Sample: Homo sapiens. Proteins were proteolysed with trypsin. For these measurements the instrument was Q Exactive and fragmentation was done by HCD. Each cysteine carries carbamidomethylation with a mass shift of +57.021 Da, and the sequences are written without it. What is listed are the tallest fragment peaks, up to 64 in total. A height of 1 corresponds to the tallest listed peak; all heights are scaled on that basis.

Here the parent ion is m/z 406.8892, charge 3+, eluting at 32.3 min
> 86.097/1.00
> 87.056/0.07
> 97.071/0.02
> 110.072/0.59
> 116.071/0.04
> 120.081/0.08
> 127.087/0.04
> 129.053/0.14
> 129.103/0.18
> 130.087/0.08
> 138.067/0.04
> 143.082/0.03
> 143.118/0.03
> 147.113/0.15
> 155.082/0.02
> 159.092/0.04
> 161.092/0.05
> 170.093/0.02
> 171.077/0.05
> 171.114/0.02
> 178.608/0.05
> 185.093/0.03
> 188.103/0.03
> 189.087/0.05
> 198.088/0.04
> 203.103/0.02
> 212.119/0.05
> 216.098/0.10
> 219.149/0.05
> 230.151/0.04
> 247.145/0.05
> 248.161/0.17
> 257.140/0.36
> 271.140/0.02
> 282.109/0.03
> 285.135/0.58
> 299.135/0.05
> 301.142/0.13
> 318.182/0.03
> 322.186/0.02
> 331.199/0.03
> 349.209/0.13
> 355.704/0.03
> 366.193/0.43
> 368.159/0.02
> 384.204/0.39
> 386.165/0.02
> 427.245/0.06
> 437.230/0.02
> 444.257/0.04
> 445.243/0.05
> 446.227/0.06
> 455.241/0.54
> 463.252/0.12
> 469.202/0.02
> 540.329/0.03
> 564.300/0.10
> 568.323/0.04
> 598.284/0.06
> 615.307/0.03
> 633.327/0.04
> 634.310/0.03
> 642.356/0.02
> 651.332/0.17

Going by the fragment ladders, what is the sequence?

The uncharged mass of the precursor at m/z 406.8892 (3+) is 1217.646 Da.

y series read C-terminus first; origin at water plus a proton (19.018):
y1 147.113: +128.095 = K
y2 248.161: +101.048 = T
y3 349.209: +101.048 = T
y4 463.252: +114.043 = N
y5 564.300: +101.048 = T
y6 651.332: +87.032 = S
The last y ion falls 567.32 short of MH+, which corresponds to an unresolved gap

b series | from N-terminus | start H+ (1.007):
b2 285.135: +284.128 = tentatively F + H, order unknown
b3 384.204: +99.069 = V
b4 455.241: +71.037 = A
b5 568.323: +113.082 = L/I

From these steps alone: [284.128 Da]VALSTNTTK. Any L could be I.

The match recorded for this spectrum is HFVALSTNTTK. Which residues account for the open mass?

- HF: calculated 284.127, observed 284.128
Its calculated mass is 1217.640 Da, and the precursor gives 1217.646.

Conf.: 99%
Fragment annotation: 147.113 [y1]; 248.161 [y2]; 349.209 [y3]; 463.252 [y4]; 564.300 [y5]; 651.332 [y6]; 285.135 [b2]; 384.204 [b3]; 455.241 [b4]; 568.323 [b5]; 129.103 [y1-H2O]; 130.087 [y1-NH3]; 230.151 [y2-H2O]; 116.071 [y2-NH3^2]; 331.199 [y3-H2O]; 445.243 [y4-H2O]; 446.227 [y4-NH3]; 633.327 [y6-H2O]; 634.310 [y6-NH3]; 366.193 [b3-H2O]; 437.230 [b4-H2O]; 257.140 [a2]; 427.245 [a4]; 540.329 [a5]; 143.118 [int. VA-CO]; 161.092 [int. ST-CO]; 171.077 [int. ST-H2O]; 171.114 [int. VA]; 185.093 [int. TT-H2O]; 188.103 [int. TN-CO]; 189.087 [int. ST]; 198.088 [int. TN-H2O]; 203.103 [int. TT]; 216.098 [int. TN]; 219.149 [int. FV-CO]; 247.145 [int. FV]; 318.182 [int. FVA]; 86.097 [imm L/I]; 87.056 [imm N]; 110.072 [imm H]; 120.081 [imm F]